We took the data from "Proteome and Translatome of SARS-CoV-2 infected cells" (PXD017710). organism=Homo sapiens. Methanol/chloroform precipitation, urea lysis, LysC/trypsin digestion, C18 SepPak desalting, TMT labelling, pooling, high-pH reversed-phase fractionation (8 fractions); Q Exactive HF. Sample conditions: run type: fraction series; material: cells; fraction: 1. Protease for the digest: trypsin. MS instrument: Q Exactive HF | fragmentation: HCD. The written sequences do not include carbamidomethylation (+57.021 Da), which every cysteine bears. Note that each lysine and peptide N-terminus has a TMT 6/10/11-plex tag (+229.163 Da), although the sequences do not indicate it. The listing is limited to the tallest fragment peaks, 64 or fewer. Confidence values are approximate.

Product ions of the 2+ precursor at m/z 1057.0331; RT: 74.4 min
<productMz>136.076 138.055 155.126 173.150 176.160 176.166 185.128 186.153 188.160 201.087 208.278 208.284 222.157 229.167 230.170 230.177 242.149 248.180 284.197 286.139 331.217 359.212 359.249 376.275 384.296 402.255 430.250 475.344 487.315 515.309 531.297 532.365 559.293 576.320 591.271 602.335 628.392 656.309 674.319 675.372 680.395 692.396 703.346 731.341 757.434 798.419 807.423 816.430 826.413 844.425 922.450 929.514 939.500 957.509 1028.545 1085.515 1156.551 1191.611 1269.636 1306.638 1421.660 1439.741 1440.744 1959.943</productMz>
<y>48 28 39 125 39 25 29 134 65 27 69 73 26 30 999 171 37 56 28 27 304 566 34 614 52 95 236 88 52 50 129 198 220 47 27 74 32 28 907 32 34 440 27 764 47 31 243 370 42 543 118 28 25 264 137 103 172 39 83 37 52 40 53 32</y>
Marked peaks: y1 +K at 376.275; y2 +V at 475.344; y3 +G at 532.365; y4 +C at 692.396; y5 +D at 807.423; y6 +D at 922.450; y7 +Y at 1085.515; y8 +A at 1156.551; y9 +I at 1269.636; y11 +GI at 1439.741; b1 +E at 359.212; b2 +A at 430.250; b3 +E at 559.293; b4 +D at 674.319; b5 +G at 731.341; b6 +I at 844.425; b7 +I at 957.509; b8 +A at 1028.545; b9 +Y at 1191.611; b10 +D at 1306.638; b11 +D at 1421.660; y1-NH3 at 359.249; y4-NH3 at 675.372; b4-H2O at 656.309; b6-H2O at 826.413; b7-H2O at 939.500; a1 at 331.217; a2 at 402.255; a3 at 531.297; a5 at 703.346; a6 at 816.430; a7 at 929.514; internal-IA at 185.128; internal-AE at 201.087; internal-GII at 284.197; internal-DGI at 286.139; Y immonium at 136.076; tag ion at 230.170; y11 iso1 at 1440.744
Suggested sequence: EAEDGIIAYDDCGVK
Confidence: 0.99
Modifications: only the fixed ones
Precursor error: +3.1 ppm
Share of listed intensity explained: 85%
Backbone bonds with an ion: 14 of 14
Observed mass: 2112.052 Da
Order not shown by the fragments: none